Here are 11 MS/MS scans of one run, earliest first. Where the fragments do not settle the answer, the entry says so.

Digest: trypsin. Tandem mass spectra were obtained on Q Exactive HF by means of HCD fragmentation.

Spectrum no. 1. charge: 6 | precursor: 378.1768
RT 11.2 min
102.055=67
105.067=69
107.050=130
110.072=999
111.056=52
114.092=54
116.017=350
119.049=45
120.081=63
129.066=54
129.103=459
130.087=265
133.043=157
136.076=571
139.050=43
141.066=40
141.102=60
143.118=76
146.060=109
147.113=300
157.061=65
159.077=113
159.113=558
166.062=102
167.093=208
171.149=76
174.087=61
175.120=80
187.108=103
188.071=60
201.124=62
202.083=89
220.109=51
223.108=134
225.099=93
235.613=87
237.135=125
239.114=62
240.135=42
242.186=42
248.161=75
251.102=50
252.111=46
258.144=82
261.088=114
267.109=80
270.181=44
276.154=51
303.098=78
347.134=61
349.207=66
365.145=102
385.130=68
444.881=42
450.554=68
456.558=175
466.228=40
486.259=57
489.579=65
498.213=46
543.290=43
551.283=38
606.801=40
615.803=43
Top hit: NSYSC[Carbamidomethyl]SVVHEGLHNHH[Carbamidomethyl]TTK, probability 50%; or NSYSC[Carbamidomethyl]SVVHEGLHNH[Carbamidomethyl]HTTK, probability 10%; or NSYSC[Carbamidomethyl]SVVHEGLH[Carbamidomethyl]NHHTTK, probability 10%
Fragment assignments, assuming the first: 102.055 [immonium E], 110.072 [immonium H], 129.103 [y(1)-H2O], 130.087 [y(1)-NH3], 133.043 [immonium C(cam)], 136.076 [immonium Y], 147.113 [y(1)], 174.087 [a(2)], 202.083 [b(2)], 248.161 [y(2)], 347.134 [b(3)-H2O], 349.207 [y(3)], 365.145 [b(3)], 456.558 [y(11)+++], 466.228 [y(7)++], 489.579 [y(12)+++], 543.290 [y(4)], 551.283 [y(9)++], 606.801 [y(10)-H2O++], 615.803 [y(10)++]

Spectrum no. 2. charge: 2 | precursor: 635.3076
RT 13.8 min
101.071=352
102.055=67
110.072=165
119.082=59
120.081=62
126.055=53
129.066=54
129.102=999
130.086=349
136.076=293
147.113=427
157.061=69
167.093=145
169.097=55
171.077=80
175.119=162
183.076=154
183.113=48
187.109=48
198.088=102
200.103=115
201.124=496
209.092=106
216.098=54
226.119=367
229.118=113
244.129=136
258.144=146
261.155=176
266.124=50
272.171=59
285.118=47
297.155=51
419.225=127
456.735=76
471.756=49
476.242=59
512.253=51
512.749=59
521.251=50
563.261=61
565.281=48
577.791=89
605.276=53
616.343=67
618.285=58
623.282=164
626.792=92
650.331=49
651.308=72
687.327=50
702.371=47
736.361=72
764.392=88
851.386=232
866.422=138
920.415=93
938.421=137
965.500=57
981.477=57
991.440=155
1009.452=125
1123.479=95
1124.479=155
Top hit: DLEAH[Carbamidomethyl]IDSANK, probability 60%; or DLE[Carbamidomethyl]AHIDSANK, probability 15%
Fragment assignments, assuming the first: 102.055 [immonium E], 110.072 [immonium H], 129.102 [y(1)-H2O], 130.086 [y(1)-NH3], 147.113 [y(1)], 201.124 [a(2)], 229.118 [b(2)], 244.129 [y(2)-NH3], 261.155 [y(2)], 266.124 [internal-AH[Carbamidomethyl]], 419.225 [y(4)], 456.735 [y(8)++], 521.251 [y(9)++], 577.791 [y(10)++], 623.282 [b(5)], 626.792 [p-NH3++], 736.361 [b(6)], 851.386 [b(7)], 920.415 [b(8)-H2O], 938.421 [b(8)], 991.440 [b(9)-H2O], 1009.452 [b(9)]

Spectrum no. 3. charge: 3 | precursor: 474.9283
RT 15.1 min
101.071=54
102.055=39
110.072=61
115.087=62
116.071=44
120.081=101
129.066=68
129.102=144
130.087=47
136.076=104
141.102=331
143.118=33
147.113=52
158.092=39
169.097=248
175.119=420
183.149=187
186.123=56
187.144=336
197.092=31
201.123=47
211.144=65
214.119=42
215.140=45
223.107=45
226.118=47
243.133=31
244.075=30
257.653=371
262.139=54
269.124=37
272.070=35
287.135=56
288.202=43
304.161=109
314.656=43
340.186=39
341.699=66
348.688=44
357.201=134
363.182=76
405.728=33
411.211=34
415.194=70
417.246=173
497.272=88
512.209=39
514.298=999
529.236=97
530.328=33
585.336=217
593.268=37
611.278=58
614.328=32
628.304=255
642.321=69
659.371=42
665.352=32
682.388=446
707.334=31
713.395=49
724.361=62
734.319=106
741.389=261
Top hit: VNNK[Carbamidomethyl]DLPAPIER, probability 30%; or VNNKD[Carbamidomethyl]LPAPIER, probability 25%; or [Carbamidomethyl]-VNNKDLPAPIER, probability 15%
Fragment assignments, assuming the first: 102.055 [immonium E], 141.102 [internal-PA-CO], 158.092 [y(1)-NH3], 169.097 [internal-PA], 175.119 [y(1)], 183.149 [internal-LP-CO], 186.123 [a(2)], 197.092 [b(2)-NH3], 211.144 [internal-LP], 214.119 [b(2)], 215.140 [internal-IE-CO], 243.133 [internal-IE], 257.653 [y(4)++], 287.135 [y(2)-NH3], 304.161 [y(2)], 314.656 [b(5)++], 340.186 [internal-PIE], 341.699 [y(6)++], 411.211 [b(7)-NH3++], 415.194 [internal-NK[Carbamidomethyl]D], 417.246 [y(3)], 497.272 [y(4)-NH3], 514.298 [y(4)], 529.236 [internal-NNK[Carbamidomethyl]D], 585.336 [y(5)], 611.278 [b(5)-NH3], 628.304 [b(5)], 682.388 [y(6)], 713.395 [a(6)], 724.361 [b(6)-NH3], 741.389 [b(6)]

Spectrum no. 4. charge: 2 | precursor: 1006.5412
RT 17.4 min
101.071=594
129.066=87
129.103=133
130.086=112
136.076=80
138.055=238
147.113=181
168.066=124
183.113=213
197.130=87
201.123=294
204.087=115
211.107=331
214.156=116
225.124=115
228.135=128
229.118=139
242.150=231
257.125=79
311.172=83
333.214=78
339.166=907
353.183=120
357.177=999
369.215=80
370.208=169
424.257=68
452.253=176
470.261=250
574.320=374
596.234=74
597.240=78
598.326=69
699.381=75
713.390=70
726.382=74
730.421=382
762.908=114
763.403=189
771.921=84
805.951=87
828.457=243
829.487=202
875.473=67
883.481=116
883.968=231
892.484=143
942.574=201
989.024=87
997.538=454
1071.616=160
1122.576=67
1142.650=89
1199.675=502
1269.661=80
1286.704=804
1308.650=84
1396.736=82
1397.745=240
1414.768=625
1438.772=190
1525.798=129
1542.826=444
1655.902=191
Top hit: Q[Deamidated]VQLQQSGAELVRPGSSVK, probability 99%
Chemical formula: C85H146N26O30; Calculated mass: 2011.0698 Da; Cleavages seen: 14 of 18
Fragment assignments: 101.071 [immonium Q], 129.066 [internal-GA], 129.103 [y(1)-H2O], 130.086 [y(1)-NH3], 147.113 [y(1)], 201.123 [a(2)], 211.107 [b(2)-H2O], 214.156 [internal-QL-CO], 228.135 [internal-VQ], 229.118 [b(2)], 242.150 [internal-QL], 257.125 [internal-QQ], 333.214 [y(3)], 339.166 [b(3)-H2O], 357.177 [b(3)], 370.208 [internal-QLQ], 452.253 [b(4)-H2O], 470.261 [b(4)], 574.320 [y(6)], 598.326 [b(5)], 699.381 [y(14)-NH3++], 713.390 [y(7)-NH3], 726.382 [b(6)], 730.421 [y(7)], 762.908 [y(15)-H2O++], 763.403 [y(15)-NH3++], 771.921 [y(15)++], 828.457 [y(16)++], 829.487 [y(8)], 883.481 [y(17)-H2O++], 892.484 [y(17)++], 942.574 [y(9)], 997.538 [p-H2O++], 1071.616 [y(10)], 1142.650 [y(11)], 1199.675 [y(12)], 1286.704 [y(13)], 1397.745 [y(14)-NH3], 1414.768 [y(14)], 1438.772 [b(13)], 1525.798 [y(15)-NH3], 1542.826 [y(15)], 1655.902 [y(16)]

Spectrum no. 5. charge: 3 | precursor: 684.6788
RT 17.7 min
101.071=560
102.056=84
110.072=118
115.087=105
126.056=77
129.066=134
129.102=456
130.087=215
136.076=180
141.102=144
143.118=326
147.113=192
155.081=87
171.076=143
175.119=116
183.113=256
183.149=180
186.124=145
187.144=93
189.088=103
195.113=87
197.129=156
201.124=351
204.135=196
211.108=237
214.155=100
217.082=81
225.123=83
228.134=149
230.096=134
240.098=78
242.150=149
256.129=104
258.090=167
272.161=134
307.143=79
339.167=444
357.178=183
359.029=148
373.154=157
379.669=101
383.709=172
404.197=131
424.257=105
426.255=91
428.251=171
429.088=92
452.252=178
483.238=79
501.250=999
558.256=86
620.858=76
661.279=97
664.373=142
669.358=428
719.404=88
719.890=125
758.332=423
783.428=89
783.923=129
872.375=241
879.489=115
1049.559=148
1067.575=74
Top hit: [Carbamidomethyl]-KLEPSGPISTINPC[Carbamidomethyl]PPC[Carbamidomethyl]K, probability 40%; or KLE[Carbamidomethyl]PSGPISTINPC[Carbamidomethyl]PPC[Carbamidomethyl]K, probability 20%; or K[Carbamidomethyl]LEPSGPISTINPC[Carbamidomethyl]PPC[Carbamidomethyl]K, probability 15%
Fragment assignments, assuming the first: 102.056 [immonium E], 129.102 [y(1)-H2O], 130.087 [y(1)-NH3], 141.102 [b(2)-H2O++], 147.113 [y(1)], 186.124 [b(1)], 307.143 [y(2)], 339.167 [internal-PSGP], 379.669 [y(6)++], 383.709 [b(7)++], 404.197 [y(3)], 428.251 [b(3)], 452.252 [internal-PSGPI], 483.238 [y(4)-H2O], 501.250 [y(4)], 661.279 [y(5)], 669.358 [b(6)], 758.332 [y(6)], 872.375 [y(7)], 879.489 [b(8)], 1049.559 [b(10)-H2O], 1067.575 [b(10)]

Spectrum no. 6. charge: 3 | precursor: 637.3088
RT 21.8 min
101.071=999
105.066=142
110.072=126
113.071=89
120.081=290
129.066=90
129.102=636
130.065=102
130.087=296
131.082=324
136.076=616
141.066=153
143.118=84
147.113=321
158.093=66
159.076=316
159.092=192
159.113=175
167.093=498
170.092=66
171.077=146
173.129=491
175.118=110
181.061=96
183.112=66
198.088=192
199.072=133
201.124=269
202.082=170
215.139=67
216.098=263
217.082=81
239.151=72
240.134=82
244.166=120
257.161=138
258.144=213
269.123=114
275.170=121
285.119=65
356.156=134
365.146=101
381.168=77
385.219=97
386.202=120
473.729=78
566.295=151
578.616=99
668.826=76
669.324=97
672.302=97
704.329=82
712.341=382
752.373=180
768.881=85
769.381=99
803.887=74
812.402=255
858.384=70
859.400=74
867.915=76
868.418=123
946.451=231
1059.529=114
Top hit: ASQSISNYLH[Carbamidomethyl]WYQQK, probability 90%
Chemical formula: C86H124N24O26; Calculated mass: 1908.9119 Da; Cleavages seen: 11 of 14; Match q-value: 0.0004
Fragment assignments: 101.071 [immonium Q], 110.072 [immonium H], 129.102 [y(1)-H2O], 130.087 [y(1)-NH3], 131.082 [a(2)], 136.076 [immonium Y], 141.066 [b(2)-H2O], 147.113 [y(1)], 159.076 [b(2)], 159.092 [immonium W], 173.129 [internal-SI-CO], 183.112 [internal-SI-H2O], 198.088 [internal-SQ-H2O], 201.124 [internal-SI], 202.082 [internal-SN], 216.098 [internal-SQ], 257.161 [y(2)-H2O], 258.144 [y(2)-NH3], 269.123 [b(3)-H2O], 275.170 [y(2)], 356.156 [b(4)-H2O], 365.146 [internal-SNY], 381.168 [internal-H[Carbamidomethyl]W], 385.219 [y(3)-H2O], 386.202 [y(3)-NH3], 473.729 [y(6)++], 566.295 [y(4)], 668.826 [y(9)++], 669.324 [y(9)++ isotope], 712.341 [y(10)++], 752.373 [y(5)], 768.881 [y(11)++], 769.381 [y(11)++ isotope], 803.887 [y(12)-NH3++], 812.402 [y(12)++], 867.915 [y(13)-NH3++], 868.418 [y(13)-NH3++ isotope], 946.451 [y(6)], 1059.529 [y(7)]

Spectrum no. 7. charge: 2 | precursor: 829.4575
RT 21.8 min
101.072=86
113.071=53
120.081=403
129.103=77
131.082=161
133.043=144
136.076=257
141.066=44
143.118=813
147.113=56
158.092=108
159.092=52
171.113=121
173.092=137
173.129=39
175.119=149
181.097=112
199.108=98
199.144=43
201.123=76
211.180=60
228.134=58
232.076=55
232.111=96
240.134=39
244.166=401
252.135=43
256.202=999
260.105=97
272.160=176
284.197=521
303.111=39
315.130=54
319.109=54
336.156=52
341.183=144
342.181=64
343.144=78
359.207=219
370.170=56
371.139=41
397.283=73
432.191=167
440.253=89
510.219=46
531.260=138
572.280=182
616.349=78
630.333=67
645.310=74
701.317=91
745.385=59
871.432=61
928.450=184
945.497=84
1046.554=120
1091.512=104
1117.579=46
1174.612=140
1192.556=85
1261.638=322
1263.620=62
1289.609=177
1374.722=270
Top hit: [Carbamidomethyl]-LLISGATSLETGVPSR, probability 85%
Chemical formula: C71H124N20O25; Calculated mass: 1656.9046 Da; Cleavages seen: 11 of 15; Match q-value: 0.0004
Fragment assignments: 143.118 [a(1)], 158.092 [y(1)-NH3], 171.113 [b(1)], 173.092 [internal-AT], 173.129 [internal-IS-CO], 175.119 [y(1)], 201.123 [internal-IS], 256.202 [a(2)], 284.197 [b(2)], 341.183 [internal-GVPS], 342.181 [y(3)-NH3], 359.207 [y(3)], 397.283 [b(3)], 616.349 [y(6)], 745.385 [y(7)], 945.497 [y(9)], 1046.554 [y(10)], 1117.579 [y(11)], 1174.612 [y(12)], 1261.638 [y(13)], 1374.722 [y(14)]

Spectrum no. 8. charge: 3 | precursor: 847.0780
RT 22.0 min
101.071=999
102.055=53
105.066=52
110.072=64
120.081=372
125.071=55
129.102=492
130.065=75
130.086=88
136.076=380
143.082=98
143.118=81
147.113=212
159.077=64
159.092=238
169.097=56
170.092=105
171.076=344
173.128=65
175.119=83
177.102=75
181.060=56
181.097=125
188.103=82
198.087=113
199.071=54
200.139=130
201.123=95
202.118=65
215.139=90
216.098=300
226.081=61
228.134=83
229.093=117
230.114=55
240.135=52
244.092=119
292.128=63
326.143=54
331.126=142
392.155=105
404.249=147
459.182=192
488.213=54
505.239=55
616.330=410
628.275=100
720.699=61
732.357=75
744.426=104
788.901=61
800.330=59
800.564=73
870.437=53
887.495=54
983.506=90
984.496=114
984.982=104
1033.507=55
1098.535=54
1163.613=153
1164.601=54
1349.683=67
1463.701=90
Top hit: [Carbamidomethyl]-ASQDINNYLNWYQQKPDGTVK, probability 70%
Fragment assignments: 101.071 [a(1)], 129.102 [y(1)-H2O], 130.086 [y(1)-NH3], 136.076 [immonium Y], 147.113 [y(1)], 159.077 [internal-GT], 159.092 [immonium W], 173.128 [internal-TV-CO], 188.103 [a(2)], 198.087 [b(2)-H2O], 200.139 [internal-IN-CO], 201.123 [internal-TV], 216.098 [b(2)], 228.134 [internal-IN], 229.093 [internal-NN], 244.092 [internal-QD], 292.128 [internal-YQ], 326.143 [b(3)-H2O], 331.126 [internal-SQD], 392.155 [internal-NNY], 404.249 [y(4)], 459.182 [b(4)], 505.239 [internal-INNY], 616.330 [y(6)], 732.357 [y(12)++], 744.426 [y(7)], 788.901 [y(13)++], 870.437 [y(14)++], 983.506 [y(9)-NH3], 984.496 [y(16)++], 1098.535 [y(18)++], 1163.613 [y(10)], 1349.683 [y(11)], 1463.701 [y(12)]

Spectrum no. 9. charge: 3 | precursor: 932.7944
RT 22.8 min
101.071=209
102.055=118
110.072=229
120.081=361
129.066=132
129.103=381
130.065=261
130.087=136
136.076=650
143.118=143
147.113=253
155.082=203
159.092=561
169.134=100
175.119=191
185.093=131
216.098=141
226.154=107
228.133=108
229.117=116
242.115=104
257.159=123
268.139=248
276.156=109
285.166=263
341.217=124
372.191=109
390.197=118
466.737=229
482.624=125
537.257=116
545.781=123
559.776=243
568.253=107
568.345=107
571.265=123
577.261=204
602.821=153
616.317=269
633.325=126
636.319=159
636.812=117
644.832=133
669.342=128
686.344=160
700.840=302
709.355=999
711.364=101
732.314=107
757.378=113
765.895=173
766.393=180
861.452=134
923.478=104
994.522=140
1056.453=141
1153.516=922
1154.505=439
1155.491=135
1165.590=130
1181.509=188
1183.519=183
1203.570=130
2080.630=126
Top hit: QRPGH[Carbamidomethyl]GLEWIGEILPGSGSTNYNEK, probability 45%; or QRPGHGLE[Carbamidomethyl]WIGEILPGSGSTNYNEK, probability 25%
Fragment assignments, assuming the first: 101.071 [a(1)], 102.055 [immonium E], 110.072 [immonium H], 129.103 [y(1)-H2O], 130.087 [y(1)-NH3], 136.076 [immonium Y], 147.113 [y(1)], 155.082 [internal-PG], 159.092 [immonium W], 216.098 [internal-TN], 242.115 [internal-PGS], 268.139 [b(2)-NH3], 276.156 [y(2)], 285.166 [b(2)], 372.191 [y(3)-H2O], 390.197 [y(3)], 466.737 [b(8)++], 559.776 [b(9)++], 568.253 [y(11)-H2O++], 577.261 [y(11)++], 616.317 [b(10)++], 633.325 [b(5)], 636.319 [b(11)-NH3++], 644.832 [b(11)++], 700.840 [b(12)-NH3++], 709.355 [b(12)++], 757.378 [b(13)-NH3++], 765.895 [b(13)++], 766.393 [b(13)++ isotope], 1056.453 [y(10)], 1153.516 [y(11)]

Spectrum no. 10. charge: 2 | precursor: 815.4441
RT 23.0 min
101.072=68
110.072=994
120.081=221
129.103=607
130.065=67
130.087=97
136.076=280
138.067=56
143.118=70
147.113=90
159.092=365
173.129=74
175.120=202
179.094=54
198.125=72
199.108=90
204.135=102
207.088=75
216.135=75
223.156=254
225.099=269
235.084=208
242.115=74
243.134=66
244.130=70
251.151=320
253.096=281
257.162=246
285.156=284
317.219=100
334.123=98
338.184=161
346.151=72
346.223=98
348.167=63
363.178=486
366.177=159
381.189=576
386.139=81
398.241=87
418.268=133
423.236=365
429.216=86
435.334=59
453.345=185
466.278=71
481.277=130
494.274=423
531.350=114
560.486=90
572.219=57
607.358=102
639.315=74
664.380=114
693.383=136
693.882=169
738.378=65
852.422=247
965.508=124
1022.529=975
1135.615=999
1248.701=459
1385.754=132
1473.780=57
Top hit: KHIDPLTGC[Carbamidomethyl]LRYR selected as M+1, probability 25%
Fragment assignments: 110.072 [immonium H], 136.076 [immonium Y], 175.120 [y(1)], 338.184 [y(2)], 366.177 [internal-HID], 423.236 [b(8)-NH3++], 466.278 [a(4)], 494.274 [b(4)], 607.358 [y(4)], 1022.529 [b(9)], 1135.615 [b(10)]

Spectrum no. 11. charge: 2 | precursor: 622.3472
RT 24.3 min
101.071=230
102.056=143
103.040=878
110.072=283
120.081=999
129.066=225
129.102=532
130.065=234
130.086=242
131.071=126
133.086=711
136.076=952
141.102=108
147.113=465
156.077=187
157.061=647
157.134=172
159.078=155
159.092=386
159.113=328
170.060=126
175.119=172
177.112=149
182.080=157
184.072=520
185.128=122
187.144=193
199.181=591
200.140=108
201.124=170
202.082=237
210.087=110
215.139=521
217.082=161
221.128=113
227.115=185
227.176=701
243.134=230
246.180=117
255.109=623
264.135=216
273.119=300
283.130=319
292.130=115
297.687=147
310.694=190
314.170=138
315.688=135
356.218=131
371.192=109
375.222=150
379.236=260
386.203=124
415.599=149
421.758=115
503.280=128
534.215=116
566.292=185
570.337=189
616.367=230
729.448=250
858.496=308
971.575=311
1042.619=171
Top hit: [Carbamidomethyl]-GSALELLQEVK, probability 70%
Fragment assignments: 101.071 [immonium Q], 102.056 [immonium E], 129.102 [y(1)-H2O], 130.086 [y(1)-NH3], 147.113 [y(1)], 184.072 [b(2)-H2O], 202.082 [b(2)], 246.180 [y(2)], 255.109 [b(3)-H2O], 273.119 [b(3)], 314.170 [internal-ALE], 356.218 [y(6)-H2O++], 371.192 [internal-LQE], 375.222 [y(3)], 386.203 [b(4)], 503.280 [y(4)], 616.367 [y(5)], 729.448 [y(6)], 858.496 [y(7)], 971.575 [y(8)], 1042.619 [y(9)]